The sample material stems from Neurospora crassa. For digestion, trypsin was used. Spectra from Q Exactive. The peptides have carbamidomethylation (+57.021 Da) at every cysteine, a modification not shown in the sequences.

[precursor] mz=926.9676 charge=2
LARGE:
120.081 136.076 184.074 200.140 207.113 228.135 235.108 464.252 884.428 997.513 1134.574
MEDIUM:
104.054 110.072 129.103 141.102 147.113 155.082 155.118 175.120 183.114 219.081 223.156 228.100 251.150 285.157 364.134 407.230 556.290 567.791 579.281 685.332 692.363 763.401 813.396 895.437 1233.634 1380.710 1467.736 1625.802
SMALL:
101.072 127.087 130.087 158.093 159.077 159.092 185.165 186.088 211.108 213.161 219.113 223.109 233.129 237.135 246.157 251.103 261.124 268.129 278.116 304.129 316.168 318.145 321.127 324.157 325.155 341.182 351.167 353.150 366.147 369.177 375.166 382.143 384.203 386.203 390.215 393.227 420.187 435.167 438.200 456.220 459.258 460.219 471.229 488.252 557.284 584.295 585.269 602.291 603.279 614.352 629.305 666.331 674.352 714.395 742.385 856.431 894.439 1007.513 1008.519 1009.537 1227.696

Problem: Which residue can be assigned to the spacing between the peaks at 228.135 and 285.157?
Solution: The interval measures 57.022 and matches glycine (G), residue mass 57.021.

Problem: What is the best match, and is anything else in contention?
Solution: NIGTSFVHLAQEYFAR - 99%

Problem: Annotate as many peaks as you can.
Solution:
101.072  imm Q
110.072  imm H
120.081  imm F
136.076  imm Y
158.093  y1-NH3
159.077  GT internal
175.120  y1
200.140  a2
207.113  SF-CO internal
211.108  b2-NH3
219.113  FA internal
223.156  HL-CO internal
228.135  b2
235.108  SF internal
237.135  VH internal
246.157  y2
251.150  HL internal
268.129  b3-NH3
285.157  b3
369.177  b4-NH3
384.203  FVH internal
386.203  b4
393.227  y3
556.290  y4
567.791  y9^2
602.291  b6-H2O
603.279  b6-NH3
685.332  y5
813.396  y6
856.431  b8
884.428  y7
997.513  y8
1134.574  y9
1233.634  y10
1380.710  y11
1467.736  y12
1625.802  y14

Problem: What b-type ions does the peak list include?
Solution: b2, b3, b4 and b8.

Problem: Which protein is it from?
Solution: ATP phosphoribosyltransferase (his-2, Q7SDF1), residues 147 to 162.

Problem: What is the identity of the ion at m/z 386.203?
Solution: Peak at m/z 386.203, assigned b4: the first 4 residues (NIGT), charge 1+.

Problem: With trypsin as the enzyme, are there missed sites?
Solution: No missed cleavages.